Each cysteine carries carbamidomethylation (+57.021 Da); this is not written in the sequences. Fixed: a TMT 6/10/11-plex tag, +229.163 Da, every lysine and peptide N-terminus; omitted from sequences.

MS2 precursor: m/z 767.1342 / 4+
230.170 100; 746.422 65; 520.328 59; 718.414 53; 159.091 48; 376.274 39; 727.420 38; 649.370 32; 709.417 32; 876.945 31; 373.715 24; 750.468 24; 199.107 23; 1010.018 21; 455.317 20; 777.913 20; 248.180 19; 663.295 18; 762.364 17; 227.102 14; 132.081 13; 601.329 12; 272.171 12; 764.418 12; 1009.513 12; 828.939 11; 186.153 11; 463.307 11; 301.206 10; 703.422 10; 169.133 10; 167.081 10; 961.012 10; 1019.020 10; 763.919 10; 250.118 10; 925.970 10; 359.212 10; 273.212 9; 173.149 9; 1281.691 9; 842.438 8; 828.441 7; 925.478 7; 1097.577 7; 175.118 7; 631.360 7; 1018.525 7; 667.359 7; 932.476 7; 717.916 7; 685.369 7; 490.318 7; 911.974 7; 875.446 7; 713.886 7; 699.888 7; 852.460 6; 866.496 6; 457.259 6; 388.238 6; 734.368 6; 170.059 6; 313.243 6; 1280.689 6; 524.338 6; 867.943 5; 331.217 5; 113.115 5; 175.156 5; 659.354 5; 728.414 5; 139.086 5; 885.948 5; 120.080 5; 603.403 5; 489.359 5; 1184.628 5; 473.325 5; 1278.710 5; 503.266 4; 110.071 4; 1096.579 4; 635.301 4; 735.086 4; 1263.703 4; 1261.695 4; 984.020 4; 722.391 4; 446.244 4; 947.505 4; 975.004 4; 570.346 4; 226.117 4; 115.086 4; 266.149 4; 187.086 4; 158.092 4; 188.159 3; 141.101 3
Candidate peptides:
1. ESGCVLGLRPGAQES(ph)PVSWPEGSK: 0.95
Modified residues: phosphorylation on S15
Elemental formula: C124[13C]8H212N33[15N]2O44PS
Calculated monoisotopic mass: 3064.5095 Da
Precursor error: -0.6 ppm
Bonds covered: 16 of 23
Protein: Coiled-coil domain-containing protein 9B (CCDC9B, Q6ZUT6)
Species: Homo sapiens
Identified fragments: 159.091 immonium W, 226.117 internal PGA, 230.170 intact tag, 331.217 a1, 359.212 b1, 373.715 y5++, 376.274 y1, 446.244 b2, 463.307 y2, 503.266 b3, 520.328 y3, 601.329 b9++, 631.360 y4-H2O, 635.301 a4, 649.370 y4, 663.295 b4, 713.886 b12++, 728.414 y5-H2O, 734.368 a5, 746.422 y5, 762.364 b5, 777.913 b13++, 842.438 b14++, 875.446 b6, 876.945 b15-H3PO4++, 925.478 b16-H3PO4++, 932.476 b7, 975.004 b17-H3PO4++, 1018.525 b18-H3PO4++, 1019.020 b18-H3PO4++ M+1, 1184.628 b9-NH3, 1280.689 b10-H2O, 1281.691 b10-H2O M+1

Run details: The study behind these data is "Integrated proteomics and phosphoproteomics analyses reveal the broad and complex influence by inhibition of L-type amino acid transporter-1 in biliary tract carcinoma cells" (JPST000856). The sample originates from Homo sapiens. Peptides were produced with trypsin as the protease. Acquired on Q Exactive.